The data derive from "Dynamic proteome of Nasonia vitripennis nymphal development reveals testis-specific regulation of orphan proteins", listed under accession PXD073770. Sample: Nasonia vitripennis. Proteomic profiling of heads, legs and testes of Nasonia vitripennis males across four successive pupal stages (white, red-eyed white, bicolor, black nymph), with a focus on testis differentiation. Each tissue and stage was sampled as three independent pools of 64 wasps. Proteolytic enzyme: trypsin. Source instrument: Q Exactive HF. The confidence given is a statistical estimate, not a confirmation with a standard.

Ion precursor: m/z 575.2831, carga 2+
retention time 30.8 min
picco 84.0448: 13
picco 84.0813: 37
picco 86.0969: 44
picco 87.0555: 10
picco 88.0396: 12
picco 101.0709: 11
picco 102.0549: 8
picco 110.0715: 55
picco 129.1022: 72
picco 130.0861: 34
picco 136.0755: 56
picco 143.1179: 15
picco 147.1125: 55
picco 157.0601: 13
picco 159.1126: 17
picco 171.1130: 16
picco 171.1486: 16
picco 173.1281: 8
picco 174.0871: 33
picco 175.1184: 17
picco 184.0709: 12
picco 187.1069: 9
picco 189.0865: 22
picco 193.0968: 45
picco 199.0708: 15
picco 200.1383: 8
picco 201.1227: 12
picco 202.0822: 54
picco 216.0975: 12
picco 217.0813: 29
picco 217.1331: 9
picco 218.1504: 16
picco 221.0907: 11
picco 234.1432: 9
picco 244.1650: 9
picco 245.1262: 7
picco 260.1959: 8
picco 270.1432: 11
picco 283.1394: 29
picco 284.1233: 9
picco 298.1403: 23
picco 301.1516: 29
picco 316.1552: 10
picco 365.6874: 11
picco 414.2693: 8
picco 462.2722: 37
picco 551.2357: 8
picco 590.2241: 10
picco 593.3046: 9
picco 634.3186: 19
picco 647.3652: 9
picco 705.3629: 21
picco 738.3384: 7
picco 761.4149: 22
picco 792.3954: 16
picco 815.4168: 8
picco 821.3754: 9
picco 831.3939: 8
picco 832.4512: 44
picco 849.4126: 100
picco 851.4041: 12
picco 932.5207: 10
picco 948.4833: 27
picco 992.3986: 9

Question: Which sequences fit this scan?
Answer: NSVGSAGDMAIK
Reliability: 0.99

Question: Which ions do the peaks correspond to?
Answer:
y9 849.4126
y1-H2O 129.1022
y1 147.1125
b2 202.0822
imm. L/I 86.0969
y4 462.2722
imm. K-NH3 84.0813
y1-NH3 130.0861
a2 174.0871
b3-H2O 283.1394
b3 301.1516
y10 948.4833
y7 705.3629
y6 634.3186
internal SV-CO 159.1126
y8 792.3954
internal GSA 216.0975
imm. D 88.0396
b2-H2O 184.0709
a1 87.0555
b3-NH3 284.1233
internal SV 187.1069
y2 260.1959
y9-H2O 831.3939